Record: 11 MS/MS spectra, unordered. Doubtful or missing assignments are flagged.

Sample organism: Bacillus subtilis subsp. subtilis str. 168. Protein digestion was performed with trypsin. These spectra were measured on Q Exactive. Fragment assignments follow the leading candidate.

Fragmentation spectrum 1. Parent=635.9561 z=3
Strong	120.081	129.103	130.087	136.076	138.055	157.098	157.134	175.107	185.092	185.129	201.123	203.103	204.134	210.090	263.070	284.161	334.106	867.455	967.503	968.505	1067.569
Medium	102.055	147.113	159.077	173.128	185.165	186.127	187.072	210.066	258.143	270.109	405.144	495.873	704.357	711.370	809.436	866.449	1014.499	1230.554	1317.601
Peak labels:
| m/z | ion |
|---|---|
| 147.113 | y(1) |
| 204.134 | y(2) |
| 704.357 | y(6) |
| 1014.499 | y(8) |
| 1230.554 | y(10) |
| 1317.601 | y(11) |
| 185.129 | b(2) |
| 129.103 | y(1)-H2O |
| 130.087 | y(1)-NH3 |
| 157.134 | a(2) |
| 334.106 | internal AM[Oxidation]D |
| 405.144 | internal AM[Oxidation]DA |
| 102.055 | Imm-E |
| 120.081 | Imm-F |
| 136.076 | Imm-Y |
Proposed sequence: LAM[Oxidation]DAASSEFYNKE[Methyl]DGK
Conf.: very low
Lower-ranked matches: LAM[Oxidation]DAASSEFYNKED[Methyl]GK - very low
Localization is not certain.

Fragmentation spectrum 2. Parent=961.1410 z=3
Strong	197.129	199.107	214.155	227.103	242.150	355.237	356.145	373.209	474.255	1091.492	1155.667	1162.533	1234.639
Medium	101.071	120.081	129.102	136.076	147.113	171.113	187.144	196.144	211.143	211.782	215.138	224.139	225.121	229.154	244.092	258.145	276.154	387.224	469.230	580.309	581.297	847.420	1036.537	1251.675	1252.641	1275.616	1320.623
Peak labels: none
Proposed sequence: no confident match

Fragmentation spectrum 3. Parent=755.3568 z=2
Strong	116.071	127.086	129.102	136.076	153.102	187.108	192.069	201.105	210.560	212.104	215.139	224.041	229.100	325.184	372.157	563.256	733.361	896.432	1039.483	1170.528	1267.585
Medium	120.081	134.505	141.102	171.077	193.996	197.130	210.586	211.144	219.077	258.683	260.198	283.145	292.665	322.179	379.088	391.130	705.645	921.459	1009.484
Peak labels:
| m/z | ion |
|---|---|
| 563.256 | y(4) |
| 733.361 | y(6) |
| 896.432 | y(7) |
| 1039.483 | y(8) |
| 1170.528 | y(9) |
| 1267.585 | y(10) |
| 322.179 | b(3)-H2O |
| 215.139 | a(2) |
| 372.157 | internal PME[Methyl] |
| 136.076 | Imm-Y |
Proposed sequence: ELPME[Methyl]YAVE[Methyl]MNR
Conf.: fairly high
Lower-ranked matches: ELPME[Methyl]YAVEMNR[Methyl] - very low
Localization is not certain.
Precursor error: -0.9 ppm
Bonds covered: 6 of 11

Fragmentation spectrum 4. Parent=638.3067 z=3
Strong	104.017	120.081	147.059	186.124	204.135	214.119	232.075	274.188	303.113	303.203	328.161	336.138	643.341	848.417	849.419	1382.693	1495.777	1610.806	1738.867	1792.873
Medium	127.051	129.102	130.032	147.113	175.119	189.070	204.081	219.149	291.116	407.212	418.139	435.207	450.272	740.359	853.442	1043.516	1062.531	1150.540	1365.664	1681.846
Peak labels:
| m/z | ion |
|---|---|
| 175.119 | y(1) |
| 274.188 | y(2) |
| 643.341 | y(5) |
| 1043.516 | y(8) |
| 1382.693 | y(11) |
| 1495.777 | y(12) |
| 1610.806 | y(13) |
| 1681.846 | y(14) |
| 1738.867 | y(15) |
| 232.075 | b(2) |
| 303.113 | b(3) |
| 418.139 | b(4) |
| 740.359 | y(6)-H2O |
| 1365.664 | y(11)-NH3 |
| 147.059 | a(1) |
| 204.081 | a(2) |
Proposed sequence: C[+71.0371]GADIPIEERDPE[+14.0157]EVR
Conf.: very low
Lower-ranked matches: C[+71.0371]GADIPIEERDPEE[+14.0157]VR - very low
Localization is not certain.

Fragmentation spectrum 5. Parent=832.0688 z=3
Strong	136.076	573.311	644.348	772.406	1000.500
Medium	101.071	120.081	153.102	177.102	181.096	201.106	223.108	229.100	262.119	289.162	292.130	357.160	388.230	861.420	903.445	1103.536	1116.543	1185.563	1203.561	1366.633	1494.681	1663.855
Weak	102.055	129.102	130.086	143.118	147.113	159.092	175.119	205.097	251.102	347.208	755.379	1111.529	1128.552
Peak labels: none
Proposed sequence: none found

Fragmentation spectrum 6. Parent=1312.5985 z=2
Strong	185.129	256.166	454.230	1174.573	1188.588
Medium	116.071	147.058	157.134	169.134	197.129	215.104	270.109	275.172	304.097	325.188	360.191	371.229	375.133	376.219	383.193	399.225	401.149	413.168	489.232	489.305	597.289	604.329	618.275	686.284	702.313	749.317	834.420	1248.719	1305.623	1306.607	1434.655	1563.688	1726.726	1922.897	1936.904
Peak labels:
| m/z | ion |
|---|---|
| 275.172 | y(3) |
| 376.219 | y(4) |
| 489.305 | y(5) |
| 604.329 | y(6) |
| 834.420 | y(8) |
| 1174.573 | y(11) |
| 1305.623 | y(12) |
| 1434.655 | y(13) |
| 1563.688 | y(14) |
| 1922.897 | y(17) |
| 185.129 | b(2) |
| 256.166 | b(3) |
| 399.225 | b(4) |
| 702.313 | b(6) |
| 157.134 | a(2) |
| 371.229 | a(4) |
| 169.134 | internal PV-CO |
| 197.129 | internal PV |
| 215.104 | internal AE[+14.0157] |
| 304.097 | internal C[+71.0371]E |
| 360.191 | internal PVY |
| 401.149 | internal C[+71.0371]EP |
| 489.232 | internal EPVY |
| 618.275 | internal PVYEE |
| 749.317 | internal PVYEEM |
Proposed sequence: ALAE[+14.0157]C[+71.0371]EPVYEEMPGWTEDITGAK
Conf.: low

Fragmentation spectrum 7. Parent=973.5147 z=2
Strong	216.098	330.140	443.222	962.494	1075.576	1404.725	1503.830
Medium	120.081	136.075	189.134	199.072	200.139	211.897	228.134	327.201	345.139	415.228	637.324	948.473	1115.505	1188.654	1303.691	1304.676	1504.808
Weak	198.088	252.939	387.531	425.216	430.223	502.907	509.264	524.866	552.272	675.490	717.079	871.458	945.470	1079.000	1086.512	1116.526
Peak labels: none
Proposed sequence: unassigned

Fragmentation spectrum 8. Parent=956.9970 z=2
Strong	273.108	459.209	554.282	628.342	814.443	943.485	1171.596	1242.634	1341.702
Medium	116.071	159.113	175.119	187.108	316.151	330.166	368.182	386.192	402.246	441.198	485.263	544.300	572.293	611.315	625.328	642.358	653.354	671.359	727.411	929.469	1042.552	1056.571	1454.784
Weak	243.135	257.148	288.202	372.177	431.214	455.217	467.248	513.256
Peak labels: none
Proposed sequence: no confident match

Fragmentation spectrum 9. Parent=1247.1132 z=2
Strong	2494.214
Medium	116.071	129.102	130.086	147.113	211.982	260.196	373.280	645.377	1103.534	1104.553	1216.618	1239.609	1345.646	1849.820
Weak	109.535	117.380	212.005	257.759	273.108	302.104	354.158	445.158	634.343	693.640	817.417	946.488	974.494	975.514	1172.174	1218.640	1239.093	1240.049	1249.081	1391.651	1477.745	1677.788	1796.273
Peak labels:
| m/z | ion |
|---|---|
| 147.113 | y(1) |
| 260.196 | y(2) |
| 373.280 | y(3) |
| 645.377 | y(5) |
| 817.417 | y(7) |
| 946.488 | y(8) |
| 974.494 | b(8) |
| 1103.534 | b(9) |
| 1216.618 | b(10) |
| 1345.646 | b(11) |
| 129.102 | y(1)-H2O |
| 130.086 | y(1)-NH3 |
Proposed sequence: RYLAENNIEIEMAEGDE[Methyl]ELLK
Conf.: very low
Lower-ranked matches: RYLAENNIEIEMAEGDEE[Methyl]LLK - very low
Localization is not certain.

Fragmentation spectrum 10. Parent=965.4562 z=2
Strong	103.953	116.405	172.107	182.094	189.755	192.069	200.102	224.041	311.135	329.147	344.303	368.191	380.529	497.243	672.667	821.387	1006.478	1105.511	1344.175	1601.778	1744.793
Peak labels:
| m/z | ion |
|---|---|
| 1006.478 | y(9) |
| 1601.778 | y(15) |
| 200.102 | b(2) |
| 329.147 | b(3) |
| 497.243 | b(5) |
| 182.094 | b(2)-H2O |
| 311.135 | b(3)-H2O |
| 172.107 | a(2) |
Proposed sequence: QAEPAAQEVSE[Methyl]E[Methyl]AQSEAK
Conf.: very low
Lower-ranked matches: QAEPAAQEVSE[Methyl]EAQSE[Methyl]AK - very low; QAEPAAQEVSEE[Methyl]AQSE[Methyl]AK - very low
Localization is not certain.

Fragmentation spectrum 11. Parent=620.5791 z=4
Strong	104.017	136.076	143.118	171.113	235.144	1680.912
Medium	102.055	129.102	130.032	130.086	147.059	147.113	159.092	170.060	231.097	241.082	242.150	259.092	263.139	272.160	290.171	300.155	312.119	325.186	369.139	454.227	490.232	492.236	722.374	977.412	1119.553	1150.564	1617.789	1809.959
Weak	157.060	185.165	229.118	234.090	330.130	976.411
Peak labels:
| m/z | ion |
|---|---|
| 147.113 | y(1) |
| 290.171 | y(2) |
| 1680.912 | y(14) |
| 1809.959 | y(15) |
| 171.113 | b(2) |
| 300.155 | b(3) |
| 129.102 | y(1)-H2O |
| 130.086 | y(1)-NH3 |
| 143.118 | a(2) |
| 272.160 | a(3) |
| 229.118 | internal VE |
| 231.097 | internal EE-CO |
| 241.082 | internal EE-H2O |
| 242.150 | internal AGI |
| 259.092 | internal EE |
| 312.119 | internal EEA-H2O |
| 330.130 | internal EEA |
| 102.055 | Imm-E |
Proposed sequence: AVEEAGIEPVDRPEIDVEKIE[Methyl]K
Conf.: low